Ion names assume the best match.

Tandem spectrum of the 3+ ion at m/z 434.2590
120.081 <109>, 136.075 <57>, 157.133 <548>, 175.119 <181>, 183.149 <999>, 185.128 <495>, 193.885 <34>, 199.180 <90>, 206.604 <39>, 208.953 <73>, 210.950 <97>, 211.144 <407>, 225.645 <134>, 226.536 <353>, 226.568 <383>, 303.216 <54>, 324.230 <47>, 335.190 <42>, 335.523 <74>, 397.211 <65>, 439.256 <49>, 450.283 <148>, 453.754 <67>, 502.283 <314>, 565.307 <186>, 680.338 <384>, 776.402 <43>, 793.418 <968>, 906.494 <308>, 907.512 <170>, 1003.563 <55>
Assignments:
175.119: y1 +R
303.216: y2 +K
450.283: y3 +F
225.645: y3 2+
565.307: y4 +D
680.338: y5 +D
793.418: y6 +L
397.211: y6 2+
906.494: y7 +I
453.754: y7 2+
1003.563: y8 +P
502.283: y8 2+
335.190: y8 3+
185.128: b2 +AL
776.402: y6-NH3
157.133: a2
183.149: internal-IP-CO
211.144: internal-IP
324.230: internal-LIP
439.256: internal-PILD
120.081: imm F
Ranking:
- ALIPILDDFKR 0.99
PTMs: none; Molecular formula: C61H101N15O16; Monoisotopic mass: 1299.7551 Da; Matched intensity: 80%; Cleavages seen: 9 of 10; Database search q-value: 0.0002; Taxon: Fervidobacterium changbaicum

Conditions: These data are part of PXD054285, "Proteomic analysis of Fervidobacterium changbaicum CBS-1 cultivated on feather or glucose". Biological source: Fervidobacterium changbaicum. Recorded for this sample: strain: CBS-1; genome: CP026721. Digestion enzyme: trypsin. Mass spectrometer used: Orbitrap Exploris 480.